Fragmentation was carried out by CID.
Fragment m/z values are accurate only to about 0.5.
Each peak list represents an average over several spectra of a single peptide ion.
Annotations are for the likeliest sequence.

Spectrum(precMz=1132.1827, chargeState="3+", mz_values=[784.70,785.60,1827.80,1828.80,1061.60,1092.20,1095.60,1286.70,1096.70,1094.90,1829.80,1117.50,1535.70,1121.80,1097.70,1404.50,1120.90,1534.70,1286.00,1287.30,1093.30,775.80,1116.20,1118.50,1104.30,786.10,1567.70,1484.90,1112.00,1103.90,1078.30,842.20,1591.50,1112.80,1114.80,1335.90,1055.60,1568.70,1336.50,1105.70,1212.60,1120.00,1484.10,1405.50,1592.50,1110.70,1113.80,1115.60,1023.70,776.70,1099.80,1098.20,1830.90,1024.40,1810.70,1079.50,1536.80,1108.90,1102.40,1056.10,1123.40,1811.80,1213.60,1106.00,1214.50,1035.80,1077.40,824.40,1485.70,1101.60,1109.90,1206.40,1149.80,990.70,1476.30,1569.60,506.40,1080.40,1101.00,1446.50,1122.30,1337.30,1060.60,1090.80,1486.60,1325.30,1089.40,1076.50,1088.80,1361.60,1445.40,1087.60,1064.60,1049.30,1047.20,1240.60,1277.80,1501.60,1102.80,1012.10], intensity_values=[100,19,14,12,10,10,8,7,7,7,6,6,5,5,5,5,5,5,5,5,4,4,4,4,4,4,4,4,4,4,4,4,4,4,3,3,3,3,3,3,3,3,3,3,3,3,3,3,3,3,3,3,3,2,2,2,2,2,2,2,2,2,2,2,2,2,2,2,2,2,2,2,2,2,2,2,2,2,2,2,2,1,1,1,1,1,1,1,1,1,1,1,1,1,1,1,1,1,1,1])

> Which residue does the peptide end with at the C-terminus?
R, arginine.

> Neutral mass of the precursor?
3393.526 Da. Working: subtract the proton mass 1.00728 from the m/z, then multiply by 3.

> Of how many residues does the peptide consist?
The peptide is 28 residues long.

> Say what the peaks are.
- y13, 1567.70
- y13++, 784.70
- y18++, 1092.20
- y21++ +C(+57.02)LD, 1286.00
- y22++ +V, 1335.90
- y24++ +C(+57.02)H, 1484.10
- y25++ +T, 1534.70
- y26++ +L, 1591.50
- y26+++, 1061.60
- b10, 1212.60
- b15, 1827.80
- b10 iso1, 1213.60
- y13 iso1, 1568.70
- b15 iso1, 1828.80

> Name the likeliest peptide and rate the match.
NVLTC(+57.02)HVC(+57.02)LDIC(+57.02)NIDPSC(+57.02)GFGNWRPSFR
Est. probability: 0.99

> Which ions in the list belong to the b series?
b10 and b15.